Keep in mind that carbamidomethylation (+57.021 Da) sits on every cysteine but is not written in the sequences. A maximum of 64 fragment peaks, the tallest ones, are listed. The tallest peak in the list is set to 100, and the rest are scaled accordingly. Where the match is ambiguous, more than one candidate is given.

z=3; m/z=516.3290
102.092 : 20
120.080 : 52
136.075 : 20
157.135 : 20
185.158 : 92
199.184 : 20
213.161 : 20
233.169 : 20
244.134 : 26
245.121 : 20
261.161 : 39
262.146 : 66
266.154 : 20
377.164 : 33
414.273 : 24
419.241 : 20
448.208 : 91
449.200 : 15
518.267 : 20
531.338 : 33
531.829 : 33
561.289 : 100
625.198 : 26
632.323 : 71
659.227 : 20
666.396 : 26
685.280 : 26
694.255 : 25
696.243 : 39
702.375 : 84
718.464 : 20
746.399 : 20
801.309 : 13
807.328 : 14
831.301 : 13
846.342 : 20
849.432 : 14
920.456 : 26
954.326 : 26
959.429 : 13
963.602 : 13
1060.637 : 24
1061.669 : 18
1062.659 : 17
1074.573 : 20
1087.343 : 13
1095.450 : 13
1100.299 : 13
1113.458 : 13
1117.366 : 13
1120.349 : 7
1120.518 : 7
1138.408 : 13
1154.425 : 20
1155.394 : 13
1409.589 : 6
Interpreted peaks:
1061.67 → y9
531.34 → y9²⁺
213.16 → b2 +VL
Candidate: VLATTRIHSIILPL
Estimated confidence: 0.60
Close rivals: none of these (confidence 0.40)
Measured neutral mass: 1545.965 Da

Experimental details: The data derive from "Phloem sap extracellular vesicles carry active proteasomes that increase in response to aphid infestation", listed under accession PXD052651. The biological source of the sample is Cucumis melo var. momordica. Experimental condition: material: phloem sap extracellular vesicles. The proteins were cleaved with trypsin. What were the spectra measured on? TripleTOF 5600.